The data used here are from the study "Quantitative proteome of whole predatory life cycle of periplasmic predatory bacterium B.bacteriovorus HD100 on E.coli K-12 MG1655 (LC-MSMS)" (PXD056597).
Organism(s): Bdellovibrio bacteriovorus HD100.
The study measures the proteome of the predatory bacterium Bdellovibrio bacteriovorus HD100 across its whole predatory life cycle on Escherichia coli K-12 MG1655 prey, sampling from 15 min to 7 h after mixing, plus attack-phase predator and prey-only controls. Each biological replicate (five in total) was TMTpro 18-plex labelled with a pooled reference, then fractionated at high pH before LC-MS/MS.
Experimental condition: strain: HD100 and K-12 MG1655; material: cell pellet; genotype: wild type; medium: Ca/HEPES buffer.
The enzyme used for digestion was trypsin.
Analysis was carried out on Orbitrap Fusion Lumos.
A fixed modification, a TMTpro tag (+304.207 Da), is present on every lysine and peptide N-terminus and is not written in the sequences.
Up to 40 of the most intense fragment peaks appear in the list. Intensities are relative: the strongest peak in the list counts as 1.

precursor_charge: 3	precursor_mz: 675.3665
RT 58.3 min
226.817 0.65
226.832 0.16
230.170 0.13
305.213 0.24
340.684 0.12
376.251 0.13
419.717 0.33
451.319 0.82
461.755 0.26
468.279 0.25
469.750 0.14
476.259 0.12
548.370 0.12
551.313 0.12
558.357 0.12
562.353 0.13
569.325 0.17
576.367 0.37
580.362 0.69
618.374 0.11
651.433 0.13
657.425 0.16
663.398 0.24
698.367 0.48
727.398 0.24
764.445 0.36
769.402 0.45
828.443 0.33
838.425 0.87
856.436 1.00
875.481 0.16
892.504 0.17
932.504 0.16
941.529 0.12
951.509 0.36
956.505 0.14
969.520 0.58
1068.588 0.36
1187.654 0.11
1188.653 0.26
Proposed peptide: YTEASLVQTM(ox)EK
Conf.: secure
Molecular formula: C76[13C]14H148N16[15N]4O29S
Calculated mass: 2023.0793 Da
Share of listed intensity explained: 70%
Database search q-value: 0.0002
Neutral mass: 2023.078 Da
Residues the ladder does not order: none
Peak identities:
y1	451.319
y2	580.362
y3	727.398
y4	828.443
y5	956.505
b1	468.279
b2	569.325
b3	698.367
b4	769.402
b5	856.436
b6	969.520
b7	1068.588
y2-H2O	562.353
y3-CH4SO	663.398
y4-CH4SO	764.445
y5-CH4SO	892.504
y5-H2O^2	469.750
b2-H2O	551.313
b5-H2O	838.425
b6-H2O	951.509
a6	941.529
whole tag	305.213